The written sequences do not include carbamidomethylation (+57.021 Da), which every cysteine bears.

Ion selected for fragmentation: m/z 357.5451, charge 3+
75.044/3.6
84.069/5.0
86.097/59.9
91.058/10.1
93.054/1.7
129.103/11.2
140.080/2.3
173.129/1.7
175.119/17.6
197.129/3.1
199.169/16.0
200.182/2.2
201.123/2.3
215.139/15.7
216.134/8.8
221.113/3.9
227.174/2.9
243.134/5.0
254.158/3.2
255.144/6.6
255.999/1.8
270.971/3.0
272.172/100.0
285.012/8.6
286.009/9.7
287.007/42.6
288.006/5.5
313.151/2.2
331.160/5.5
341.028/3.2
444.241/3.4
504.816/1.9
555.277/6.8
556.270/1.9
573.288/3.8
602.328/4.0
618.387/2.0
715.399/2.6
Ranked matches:
  LIEISKDPR	0.95
Modified residues: none; Molecular formula: C47H83N13O15; Precursor mass error: +0.3 ppm; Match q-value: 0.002; Protein's organism: Streptococcus pneumoniae; Precursor neutral mass: 1069.613 Da; Order not shown by the fragments: S5-D7
Peaks accounted for: 175.119 [y1]; 272.172 [y2]; 602.328 [y5]; 715.399 [y6]; 227.174 [b2]; 255.144 [y2-NH3]; 173.129 [int(IS-CO)]; 201.123 [int(IS)]; 215.139 [int(IE-CO)]; 216.134 [int(SK)]; 243.134 [int(IE)]; 313.151 [int(SKD-H2O)]; 331.160 [int(SKD)]; 86.097 [Imm-L/I]

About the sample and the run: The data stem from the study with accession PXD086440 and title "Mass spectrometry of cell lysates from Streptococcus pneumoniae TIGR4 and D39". Organisms in this study: Streptococcus pneumoniae TIGR4 and Streptococcus pneumoniae D39. The protease used was trypsin. The mass spectrometer used for acquisition was Q Exactive HF.